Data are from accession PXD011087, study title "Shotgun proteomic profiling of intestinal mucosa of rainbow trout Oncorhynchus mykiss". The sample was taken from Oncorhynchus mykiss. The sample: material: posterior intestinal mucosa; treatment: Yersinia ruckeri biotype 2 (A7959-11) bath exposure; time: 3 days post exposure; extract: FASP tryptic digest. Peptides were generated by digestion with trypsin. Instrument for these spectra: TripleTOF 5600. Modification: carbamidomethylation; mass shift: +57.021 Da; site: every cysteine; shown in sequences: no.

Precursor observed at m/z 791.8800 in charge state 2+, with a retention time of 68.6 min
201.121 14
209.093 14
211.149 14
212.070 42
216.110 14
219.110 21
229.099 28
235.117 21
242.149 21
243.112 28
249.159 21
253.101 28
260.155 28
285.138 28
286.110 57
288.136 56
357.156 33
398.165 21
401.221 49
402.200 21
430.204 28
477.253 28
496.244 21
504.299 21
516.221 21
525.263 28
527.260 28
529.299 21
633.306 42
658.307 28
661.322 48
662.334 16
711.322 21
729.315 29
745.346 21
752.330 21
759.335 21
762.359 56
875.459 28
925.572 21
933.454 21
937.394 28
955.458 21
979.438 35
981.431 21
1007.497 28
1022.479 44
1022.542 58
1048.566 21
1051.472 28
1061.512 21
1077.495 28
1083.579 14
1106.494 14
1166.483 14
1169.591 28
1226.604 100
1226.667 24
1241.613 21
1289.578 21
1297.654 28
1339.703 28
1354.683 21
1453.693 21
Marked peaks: 633.306 -> y5; 762.359 -> y6; 875.459 -> y7; 1169.591 -> y9; 1226.604 -> y10; 1297.654 -> y11; 1354.683 -> y12; 286.110 -> b3; 357.156 -> b4; 1289.578 -> b12; 745.346 -> y6-NH3; 212.070 -> b2-NH3; 243.112 -> int NGA
Ranking:
- NNGAGFFLEHMAFK 0.99
Modifications: none
Elemental formula: C73H103N19O19S
Precursor mass error: +3.5 ppm
Bonds covered: 8 of 13
Neutral mass: 1581.745 Da